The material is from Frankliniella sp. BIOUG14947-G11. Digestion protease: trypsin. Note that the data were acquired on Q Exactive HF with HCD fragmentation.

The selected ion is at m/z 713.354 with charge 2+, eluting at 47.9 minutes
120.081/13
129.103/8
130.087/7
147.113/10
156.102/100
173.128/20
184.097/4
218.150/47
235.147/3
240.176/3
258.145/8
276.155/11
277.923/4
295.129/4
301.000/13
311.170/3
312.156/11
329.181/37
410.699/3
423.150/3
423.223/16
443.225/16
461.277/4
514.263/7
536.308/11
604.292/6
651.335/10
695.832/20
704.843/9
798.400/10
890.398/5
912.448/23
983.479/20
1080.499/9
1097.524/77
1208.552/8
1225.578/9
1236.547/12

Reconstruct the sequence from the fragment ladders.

A neutral mass of 1424.693 Da follows from the precursor at m/z 713.354 with charge 2+.

y-ion ladder, read starting at the C-terminus, from H2O plus a proton (19.018):
y1 147.113: +128.095 = K
y2 276.155: +129.042 = E
y3 423.223: +147.068 = F
y4 536.308: +113.085 = L/I
y5 651.335: +115.027 = D
y6 798.400: +147.065 = F
y7 912.448: +114.048 = N
y8 983.479: +71.031 = A
y9 1097.524: +114.045 = N
y10 1225.578: +128.054 = Q
MH+ exceeds the last y ion by 200.12, corresponding to a gap, perhaps L/I + S, or T + V

b ions in order from the N-terminus, measured from a proton (1.007):
b(n) 329.181: +328.174 = a gap of unknown composition
b(n) 443.225: +114.044 = N
b(n) 514.263: +71.038 = A
b(n) 890.398: +376.135 = a gap of unknown composition

That gives {200.12}QNANFDLFEK; these steps do not settle the rest. L = Leu or Ile.

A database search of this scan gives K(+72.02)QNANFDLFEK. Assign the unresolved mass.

K(+72.02) weighs 200.116, for the gap of 200.12.
Peptide mass: 1424.694 Da (calculated).

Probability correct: 0.90
Peak assignments: 1097.52: y9, 329.18: b2, 912.45: y7, 173.13: a1, 983.48: y8, 423.22: y3, 443.23: b3, 120.08: immonium F, 536.31: y4, 276.16: y2, 312.16: b2-NH3, 147.11: y1, 651.34: y5, 798.40: y6, 704.84: prec-NH3^2, 1080.50: y9-NH3, 1225.58: y10, 1208.55: y10-NH3, 129.10: y1-H2O, 258.15: y2-H2O, 514.26: b4, 130.09: y1-NH3, 604.29: y10-H2O^2, 890.40: b7, 311.17: b2-H2O